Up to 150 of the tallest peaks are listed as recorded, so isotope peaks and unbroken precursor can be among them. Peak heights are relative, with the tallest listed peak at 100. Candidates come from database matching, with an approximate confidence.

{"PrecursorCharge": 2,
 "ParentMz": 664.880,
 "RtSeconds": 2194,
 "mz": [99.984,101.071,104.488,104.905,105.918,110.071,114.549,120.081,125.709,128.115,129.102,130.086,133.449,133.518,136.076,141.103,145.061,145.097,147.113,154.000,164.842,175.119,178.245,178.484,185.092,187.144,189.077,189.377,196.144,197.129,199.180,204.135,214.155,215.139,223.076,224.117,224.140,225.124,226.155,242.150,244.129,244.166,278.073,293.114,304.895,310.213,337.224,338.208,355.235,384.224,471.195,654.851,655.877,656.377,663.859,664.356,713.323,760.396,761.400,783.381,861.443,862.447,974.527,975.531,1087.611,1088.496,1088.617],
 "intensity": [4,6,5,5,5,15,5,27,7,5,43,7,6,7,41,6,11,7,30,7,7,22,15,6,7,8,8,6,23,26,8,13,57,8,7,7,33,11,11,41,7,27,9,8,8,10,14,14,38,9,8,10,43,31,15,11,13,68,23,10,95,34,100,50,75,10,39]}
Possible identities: {"QLILTGNEATLR": 0.90}
Mods: none | Chemical formula: C57H101N17O19 | Monoisotopic mass: 1327.7460 Da | Matched intensity: 62% | Neutral mass: 1327.745 Da | Order not fixed by the main ion series: Q1-L2, G6-L11
What each peak is:
974.53 → y9
861.44 → y8
1087.61 → y10
760.40 → y7
214.16 → a2
975.53 → y9 isotope
655.88 → parent-H2O++
242.15 → b2
1088.62 → y10 isotope
355.24 → b3
862.45 → y8 isotope
224.14 → b2-H2O
656.38 → parent-H2O++ isotope
197.13 → int(LT-H2O)
761.40 → y7 isotope
175.12 → y1
337.22 → b3-H2O
338.21 → b3-NH3
225.12 → b2-NH3
187.14 → int(LT-CO)
215.14 → int(LT)
101.07 → a1

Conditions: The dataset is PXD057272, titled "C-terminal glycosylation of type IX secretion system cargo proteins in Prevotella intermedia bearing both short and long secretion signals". The sample is from Prevotella intermedia ATCC 25611 = DSM 20706. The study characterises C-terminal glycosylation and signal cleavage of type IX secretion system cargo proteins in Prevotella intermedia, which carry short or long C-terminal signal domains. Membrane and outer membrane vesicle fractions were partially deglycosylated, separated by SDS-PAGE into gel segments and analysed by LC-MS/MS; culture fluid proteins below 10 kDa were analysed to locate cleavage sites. Recorded for this sample: strain: ATCC 25611; medium: brain-heart infusion and tryptic soy broth with hemin, vitamin K and cysteine; time: 24 h growth. The protein sample was treated with trypsin for digestion. Instrument | Orbitrap Fusion Lumos.